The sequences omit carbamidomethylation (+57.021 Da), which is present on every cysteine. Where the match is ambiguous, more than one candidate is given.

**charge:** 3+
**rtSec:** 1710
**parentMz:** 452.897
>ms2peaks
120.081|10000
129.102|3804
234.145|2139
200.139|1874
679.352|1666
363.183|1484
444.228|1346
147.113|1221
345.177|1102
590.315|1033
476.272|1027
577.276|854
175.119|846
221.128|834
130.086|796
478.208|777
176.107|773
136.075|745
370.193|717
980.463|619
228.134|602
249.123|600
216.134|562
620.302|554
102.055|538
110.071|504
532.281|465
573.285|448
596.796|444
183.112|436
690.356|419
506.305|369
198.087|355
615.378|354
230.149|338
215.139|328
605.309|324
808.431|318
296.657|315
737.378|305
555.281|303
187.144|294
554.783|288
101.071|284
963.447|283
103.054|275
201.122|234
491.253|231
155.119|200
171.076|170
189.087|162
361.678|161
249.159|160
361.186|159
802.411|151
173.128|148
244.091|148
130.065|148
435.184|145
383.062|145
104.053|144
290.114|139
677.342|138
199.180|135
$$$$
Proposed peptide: FTKNEFNLESK (prob. 99%)
Molecular formula: C61H93N15O20
Theoretical neutral mass: 1355.6721 Da
Intensity explained: 69%
Cleavages seen: 10 of 10
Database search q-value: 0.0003
Neutral mass: 1355.669 Da
Identified fragments: 147.113 is y1; 234.145 is y2; 363.183 is y3; 476.272 is y4; 590.315 is y5; 737.378 is y6; 980.463 is y8; 554.783 is y9++; 370.193 is y9+++; 605.309 is y10++; 249.123 is b2; 491.253 is b4; 620.302 is b5; 129.102 is y1-H2O; 130.086 is y1-NH3; 216.134 is y2-H2O; 345.177 is y3-H2O; 573.285 is y5-NH3; 963.447 is y8-NH3; 221.128 is a2; 200.139 is NL-CO internal; 228.134 is NL internal; 230.149 is TK internal; 244.091 is NE internal; 102.055 is immonium E; 120.081 is immonium F; 555.281 is y9++ 13C

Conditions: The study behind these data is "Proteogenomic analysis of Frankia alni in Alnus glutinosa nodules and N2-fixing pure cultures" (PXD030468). Sample conditions: organism: Frankia alni; strain: ACN14a. Protease for the digest: trypsin. Instrument of acquisition: Q Exactive HF.